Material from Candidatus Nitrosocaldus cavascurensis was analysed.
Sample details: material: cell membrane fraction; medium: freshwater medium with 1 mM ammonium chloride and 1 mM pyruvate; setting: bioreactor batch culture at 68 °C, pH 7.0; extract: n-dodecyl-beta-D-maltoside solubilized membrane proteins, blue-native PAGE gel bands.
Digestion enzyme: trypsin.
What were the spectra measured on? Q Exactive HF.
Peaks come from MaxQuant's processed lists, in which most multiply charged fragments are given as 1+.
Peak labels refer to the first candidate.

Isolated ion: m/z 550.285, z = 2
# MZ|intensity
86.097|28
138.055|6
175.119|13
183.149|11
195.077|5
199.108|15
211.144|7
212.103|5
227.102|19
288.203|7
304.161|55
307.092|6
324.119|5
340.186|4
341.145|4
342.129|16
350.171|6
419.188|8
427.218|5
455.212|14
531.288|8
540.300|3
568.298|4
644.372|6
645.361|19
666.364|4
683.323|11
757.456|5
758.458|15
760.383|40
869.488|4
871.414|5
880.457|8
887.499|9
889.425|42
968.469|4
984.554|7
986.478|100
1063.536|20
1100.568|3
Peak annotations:
m/z 175.12: y_1
m/z 304.16: y_2
m/z 419.19: y_3
m/z 645.36: y_5
m/z 760.38: y_6
m/z 889.43: y_7
m/z 986.48: y_8
m/z 211.14: b_2
m/z 340.19: b_3
m/z 455.21: b_4
m/z 568.30: b_5
m/z 871.41: y_7-H2O
m/z 968.47: y_8-H2O
m/z 183.15: a_2
m/z 427.22: a_4
m/z 540.30: a_5
m/z 199.11: int(PE-CO)
m/z 227.10: int(PE)
m/z 324.12: int(PED-H2O)
m/z 342.13: int(PED)
m/z 683.32: int(PEDIID)
m/z 86.10: imm(L/I)
Candidate: LPEDIIDER 99%
Mods: none
Monoisotopic mass: 1098.5557 Da
Intensity explained: 77%
Backbone bonds with an ion: 8 of 8
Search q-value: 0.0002